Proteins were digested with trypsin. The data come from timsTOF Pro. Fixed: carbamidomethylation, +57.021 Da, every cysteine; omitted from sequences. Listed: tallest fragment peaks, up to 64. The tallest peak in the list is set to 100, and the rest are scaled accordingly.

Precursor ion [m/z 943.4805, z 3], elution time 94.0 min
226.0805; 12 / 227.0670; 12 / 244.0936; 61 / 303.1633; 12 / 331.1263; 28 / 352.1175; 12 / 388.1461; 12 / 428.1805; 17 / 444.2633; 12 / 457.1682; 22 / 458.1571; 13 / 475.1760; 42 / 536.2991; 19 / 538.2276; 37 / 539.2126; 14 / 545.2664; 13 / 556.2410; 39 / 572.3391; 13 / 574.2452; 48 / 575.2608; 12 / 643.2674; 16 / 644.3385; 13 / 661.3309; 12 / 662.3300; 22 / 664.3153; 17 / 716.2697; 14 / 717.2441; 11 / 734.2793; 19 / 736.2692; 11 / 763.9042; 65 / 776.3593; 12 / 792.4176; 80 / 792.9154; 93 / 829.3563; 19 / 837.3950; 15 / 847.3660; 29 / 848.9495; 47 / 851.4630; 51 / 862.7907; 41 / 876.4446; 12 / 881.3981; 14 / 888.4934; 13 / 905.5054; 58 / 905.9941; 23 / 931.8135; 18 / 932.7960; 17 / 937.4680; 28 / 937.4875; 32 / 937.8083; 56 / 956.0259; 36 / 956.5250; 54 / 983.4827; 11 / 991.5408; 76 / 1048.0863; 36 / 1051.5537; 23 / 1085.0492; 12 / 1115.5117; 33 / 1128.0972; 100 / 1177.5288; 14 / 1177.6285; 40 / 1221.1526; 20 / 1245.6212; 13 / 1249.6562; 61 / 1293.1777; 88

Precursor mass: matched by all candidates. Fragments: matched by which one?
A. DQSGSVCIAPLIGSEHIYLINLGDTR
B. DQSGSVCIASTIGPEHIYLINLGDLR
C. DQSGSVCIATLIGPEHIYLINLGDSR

C fits best.

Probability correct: 99%
Peak assignments:
- 661.3309: y6
- 763.9042: y13++
- 792.4176: y14++
- 848.9495: y15++
- 905.5054: y16++
- 956.0259: y17++
- 991.5408: y18++
- 1048.0863: y19++
- 1128.0972: y20++
- 1177.6285: y21++
- 1221.1526: y22++
- 1249.6562: y23++
- 1293.1777: y24++
- 244.0936: b2
- 331.1263: b3
- 388.1461: b4
- 475.1760: b5
- 574.2452: b6
- 734.2793: b7
- 847.3660: b8
- 1245.6212: b12
- 226.0805: b2-H2O
- 227.0670: b2-NH3
- 457.1682: b5-H2O
- 458.1571: b5-NH3
- 556.2410: b6-H2O
- 716.2697: b7-H2O
- 717.2441: b7-NH3
- 829.3563: b8-H2O
- 1115.5117: b11-NH3
- 937.4680: parent-H2O+++
- 937.8083: parent-NH3+++
- 792.9154: y14++ 13C
- 956.5250: y17++ 13C